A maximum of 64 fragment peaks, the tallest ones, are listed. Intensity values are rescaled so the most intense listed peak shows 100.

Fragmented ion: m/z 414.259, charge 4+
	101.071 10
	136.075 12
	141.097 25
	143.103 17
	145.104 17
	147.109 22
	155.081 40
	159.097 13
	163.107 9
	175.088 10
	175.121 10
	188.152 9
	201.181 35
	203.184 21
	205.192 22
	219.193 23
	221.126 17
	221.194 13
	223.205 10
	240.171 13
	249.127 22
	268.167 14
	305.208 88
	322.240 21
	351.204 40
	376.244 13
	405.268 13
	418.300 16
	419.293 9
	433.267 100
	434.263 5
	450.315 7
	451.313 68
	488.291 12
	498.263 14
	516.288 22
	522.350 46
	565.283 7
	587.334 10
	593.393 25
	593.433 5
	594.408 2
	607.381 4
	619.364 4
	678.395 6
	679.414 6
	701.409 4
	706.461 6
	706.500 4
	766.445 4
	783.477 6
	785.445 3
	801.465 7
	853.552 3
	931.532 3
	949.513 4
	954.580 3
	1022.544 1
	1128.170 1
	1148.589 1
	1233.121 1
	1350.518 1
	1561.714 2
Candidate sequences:
1) [iTRAQ8plex]-QPGITFIAAK[iTRAQ8plex]: very strong, 99%
Modified residues: an iTRAQ 8-plex tag on the N-terminus and an iTRAQ 8-plex tag on K10; Elemental formula: C63[13C]14H128N18[15N]2O19; Calculated monoisotopic mass: 1653.0075 Da; Backbone bonds with an ion: 8 of 9; Organism: Homo sapiens
Identified fragments: y1 = 451.313, y2 = 522.350, y3 = 593.393, y4 = 706.461, y5 = 853.552, y6 = 954.580, b1 = 433.267, b3 = 587.334, b5 = 801.465, a1 = 405.268, immonium Q = 101.071, intact tag = 305.208

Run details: Derived from Homo sapiens. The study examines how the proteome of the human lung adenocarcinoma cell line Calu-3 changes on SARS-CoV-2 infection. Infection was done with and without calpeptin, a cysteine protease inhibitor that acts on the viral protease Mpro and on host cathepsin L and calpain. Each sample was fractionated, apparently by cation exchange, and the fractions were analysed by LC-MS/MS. The digesting enzyme was trypsin. Spectra were acquired on TripleTOF 5600.